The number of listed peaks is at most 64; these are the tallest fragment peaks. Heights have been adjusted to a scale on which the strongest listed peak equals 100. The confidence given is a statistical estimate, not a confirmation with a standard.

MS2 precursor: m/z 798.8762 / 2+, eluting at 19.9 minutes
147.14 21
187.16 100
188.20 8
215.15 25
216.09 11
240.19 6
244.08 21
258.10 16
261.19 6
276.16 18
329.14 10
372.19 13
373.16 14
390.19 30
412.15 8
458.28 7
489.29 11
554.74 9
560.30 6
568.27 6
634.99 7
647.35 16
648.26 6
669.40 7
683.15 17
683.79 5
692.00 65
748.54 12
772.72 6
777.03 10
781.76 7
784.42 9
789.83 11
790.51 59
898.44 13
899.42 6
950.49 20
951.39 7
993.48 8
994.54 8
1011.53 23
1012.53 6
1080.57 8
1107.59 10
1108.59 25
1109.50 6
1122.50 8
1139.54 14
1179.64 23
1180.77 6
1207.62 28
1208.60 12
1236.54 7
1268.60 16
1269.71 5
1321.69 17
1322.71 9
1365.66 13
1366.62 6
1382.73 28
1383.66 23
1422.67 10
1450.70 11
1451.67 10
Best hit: TINEQLNDSAVNEK with a sodium ion in place of a proton (+21.982 Da) (unlocalised) - 90%
From protein: Uncharacterized protein (Ccel_0835, B8I8H9)
Organism: Ruminiclostridium cellulolyticum
What each peak is: 147.14 y1, 187.16 a2, 215.15 b2, 258.10 y2-H2O, 276.16 y2, 329.14 b3, 372.19 y3-H2O, 373.16 y3-NH3, 390.19 y3, 458.28 b4, 489.29 y4, 560.30 y5, 568.27 b5-H2O, 634.99 y11(2+), 647.35 y6, 648.26 y6 iso1, 692.00 y12(2+), 748.54 y13(2+), 784.42 y7, 789.83 prec-H2O(2+), 898.44 y8, 899.42 y8 iso1, 950.49 b8, 951.39 b8 iso1, 993.48 y9-H2O, 1011.53 y9, 1012.53 y9 iso1, 1080.57 a10, 1108.59 b10, 1109.50 b10 iso1, 1122.50 y10-NH3, 1139.54 y10, 1179.64 a11, 1207.62 b11, 1208.60 b11 iso1, 1268.60 y11, 1269.71 y11 iso1, 1321.69 b12, 1322.71 b12 iso1, 1365.66 y12-NH3, 1366.62 y12-NH3 iso1, 1382.73 y12, 1383.66 y12 iso1, 1422.67 a13, 1450.70 b13, 1451.67 b13 iso1

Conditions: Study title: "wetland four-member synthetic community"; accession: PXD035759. Sample details: organism: Ruminiclostridium cellulolyticum + Desulfovibrio vulgaris + Methanospirillum hungatei + Methanosaeta concilii; strain: H10 + Hildenborough + JF-1 + GP6; material: cells (quad-culture cell pellet); medium: modified VM medium with 10 g/L cellulose. Digestion enzyme: trypsin. Fragment spectra were generated by HCD and measured on LTQ Orbitrap Elite. The fragment scans are low resolution (about ±0.5 m/z).